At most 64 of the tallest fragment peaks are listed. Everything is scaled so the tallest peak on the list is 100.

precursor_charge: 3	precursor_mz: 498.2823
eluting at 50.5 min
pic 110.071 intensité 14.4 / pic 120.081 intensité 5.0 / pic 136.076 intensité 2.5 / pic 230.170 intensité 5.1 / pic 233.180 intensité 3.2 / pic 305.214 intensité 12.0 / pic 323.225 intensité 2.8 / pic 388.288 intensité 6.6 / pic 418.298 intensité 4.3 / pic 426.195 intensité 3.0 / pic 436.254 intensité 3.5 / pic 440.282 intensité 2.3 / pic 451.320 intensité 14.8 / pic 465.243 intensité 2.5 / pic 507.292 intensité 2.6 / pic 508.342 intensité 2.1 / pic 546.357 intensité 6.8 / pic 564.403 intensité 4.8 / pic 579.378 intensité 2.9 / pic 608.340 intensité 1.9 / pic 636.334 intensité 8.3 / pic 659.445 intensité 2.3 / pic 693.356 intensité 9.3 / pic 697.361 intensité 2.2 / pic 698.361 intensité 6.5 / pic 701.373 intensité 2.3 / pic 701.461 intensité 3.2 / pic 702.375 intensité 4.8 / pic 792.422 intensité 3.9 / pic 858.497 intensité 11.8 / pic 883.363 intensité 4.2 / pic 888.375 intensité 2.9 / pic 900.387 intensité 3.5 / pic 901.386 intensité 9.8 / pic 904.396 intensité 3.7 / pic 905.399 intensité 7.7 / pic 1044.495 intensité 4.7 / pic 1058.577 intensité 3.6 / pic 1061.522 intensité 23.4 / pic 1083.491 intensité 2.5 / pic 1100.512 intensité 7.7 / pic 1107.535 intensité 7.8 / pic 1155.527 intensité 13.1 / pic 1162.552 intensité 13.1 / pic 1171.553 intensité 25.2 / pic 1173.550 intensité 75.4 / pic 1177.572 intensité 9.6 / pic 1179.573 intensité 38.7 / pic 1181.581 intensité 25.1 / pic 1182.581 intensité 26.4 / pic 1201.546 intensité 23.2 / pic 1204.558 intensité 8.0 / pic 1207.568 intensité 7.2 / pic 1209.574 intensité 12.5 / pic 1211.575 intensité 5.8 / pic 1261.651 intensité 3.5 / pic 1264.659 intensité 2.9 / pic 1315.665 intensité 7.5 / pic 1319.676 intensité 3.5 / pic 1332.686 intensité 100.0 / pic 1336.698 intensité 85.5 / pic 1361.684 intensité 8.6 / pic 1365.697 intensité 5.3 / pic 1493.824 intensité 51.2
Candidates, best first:
* [+304.2071]-VNTEFM[+15.9949]K[+304.2071], about even, 60%
Observed mass: 1491.825 Da
Ion assignments:
- 120.081: Imm-F
- 305.214: cleaved tag
- 451.320: y1

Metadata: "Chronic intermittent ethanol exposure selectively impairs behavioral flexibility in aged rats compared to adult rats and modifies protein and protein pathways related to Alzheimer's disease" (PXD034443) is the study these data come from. The material is from Rattus norvegicus. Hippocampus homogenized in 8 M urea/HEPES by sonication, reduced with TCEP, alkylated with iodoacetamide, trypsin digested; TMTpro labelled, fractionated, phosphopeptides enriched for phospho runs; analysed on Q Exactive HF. Proteins were subjected to digestion with trypsin. Acquired on Q Exactive HF.